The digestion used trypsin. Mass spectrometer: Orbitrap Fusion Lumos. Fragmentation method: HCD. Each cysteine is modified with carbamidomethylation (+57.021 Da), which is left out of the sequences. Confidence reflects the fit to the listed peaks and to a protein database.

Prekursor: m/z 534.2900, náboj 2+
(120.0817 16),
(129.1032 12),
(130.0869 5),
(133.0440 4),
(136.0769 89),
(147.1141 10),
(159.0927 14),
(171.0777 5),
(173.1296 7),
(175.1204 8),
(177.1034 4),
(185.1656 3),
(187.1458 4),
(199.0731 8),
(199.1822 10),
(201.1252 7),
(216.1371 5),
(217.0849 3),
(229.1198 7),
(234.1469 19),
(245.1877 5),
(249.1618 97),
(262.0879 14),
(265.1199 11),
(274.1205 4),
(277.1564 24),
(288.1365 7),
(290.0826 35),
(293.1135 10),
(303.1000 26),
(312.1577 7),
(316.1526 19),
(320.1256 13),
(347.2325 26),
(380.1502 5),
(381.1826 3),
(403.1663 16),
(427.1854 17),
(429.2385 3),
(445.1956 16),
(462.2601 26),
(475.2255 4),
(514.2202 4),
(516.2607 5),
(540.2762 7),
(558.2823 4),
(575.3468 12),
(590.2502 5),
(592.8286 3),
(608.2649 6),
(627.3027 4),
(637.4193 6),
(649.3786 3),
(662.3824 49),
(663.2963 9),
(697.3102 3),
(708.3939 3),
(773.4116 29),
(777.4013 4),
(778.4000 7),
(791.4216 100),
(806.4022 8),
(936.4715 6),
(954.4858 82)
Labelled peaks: 147.1141 y_1, 234.1469 y_2, 347.2325 y_3, 462.2601 y_4, 575.3468 y_5, 662.3824 y_6, 791.4216 y_7, 954.4858 y_8, 277.1564 b_2, 129.1032 y_1-H2O, 130.0869 y_1-NH3, 216.1371 y_2-H2O, 773.4116 y_7-H2O, 936.4715 y_8-H2O, 475.2255 b_4-H2O, 249.1618 a_2, 173.1296 internal SI-CO, 199.0731 internal ES-H2O, 201.1252 internal SI, 217.0849 internal ES, 229.1198 internal ID, 265.1199 internal YE-CO, 293.1135 internal YE, 316.1526 internal SID, 380.1502 internal YES, 429.2385 internal SIDL, 445.1956 internal ESID, 136.0769 Imm-Y
Likeliest peptide: IYESIDLSK - 99%
Modifications: none | Precursor error: +10.1 ppm | Explained intensity: 70% | Backbone bonds with an ion: 8 of 8 | Precursor neutral mass: 1066.565 Da | Stretches of unproven order: none